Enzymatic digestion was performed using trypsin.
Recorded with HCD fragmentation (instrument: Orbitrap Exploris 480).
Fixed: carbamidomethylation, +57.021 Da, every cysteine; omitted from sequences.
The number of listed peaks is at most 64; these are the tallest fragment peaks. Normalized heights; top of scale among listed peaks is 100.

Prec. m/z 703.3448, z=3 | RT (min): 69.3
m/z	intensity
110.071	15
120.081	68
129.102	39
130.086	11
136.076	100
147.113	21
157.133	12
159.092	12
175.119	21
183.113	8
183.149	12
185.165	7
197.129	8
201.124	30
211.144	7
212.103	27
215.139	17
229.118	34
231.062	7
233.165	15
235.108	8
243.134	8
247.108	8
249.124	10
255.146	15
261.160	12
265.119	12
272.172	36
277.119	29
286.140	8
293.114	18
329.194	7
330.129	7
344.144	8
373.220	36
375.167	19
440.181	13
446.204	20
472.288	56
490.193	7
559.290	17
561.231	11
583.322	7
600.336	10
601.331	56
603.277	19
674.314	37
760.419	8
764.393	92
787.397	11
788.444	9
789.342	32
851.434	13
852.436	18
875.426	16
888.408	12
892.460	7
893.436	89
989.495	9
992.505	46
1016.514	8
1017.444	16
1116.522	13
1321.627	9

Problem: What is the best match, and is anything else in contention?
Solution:
#1 IDPNYAIDDVVEYEVTPR (confidence 0.99)

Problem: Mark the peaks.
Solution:
  136.076 immonium Y
  175.119 y1
  201.124 a2
  212.103 int. PN
  229.118 b2
  231.062 int. DD
  235.108 int. YA
  255.146 y2-NH3
  265.119 int. EY-CO
  272.172 y2
  293.114 int. EY
  330.129 int. DDV
  344.144 int. IDD
  373.220 y3
  375.167 int. PNY
  446.204 int. PNYA
  472.288 y4
  490.193 int. DPNY
  559.290 int. PNYAI
  583.322 y5-H2O
  601.331 y5
  603.277 b5
  674.314 b6
  764.393 y6
  787.397 b7
  875.426 y7-H2O
  893.436 y7
  992.505 y8
  1017.444 b9
  1116.522 b10
  1321.627 y11

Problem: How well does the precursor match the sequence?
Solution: The m/z should be 703.3443 in theory, so the error is +0.8 ppm.

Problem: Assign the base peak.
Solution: The peak at m/z 136.076 is immonium Y: the immonium ion of tyrosine.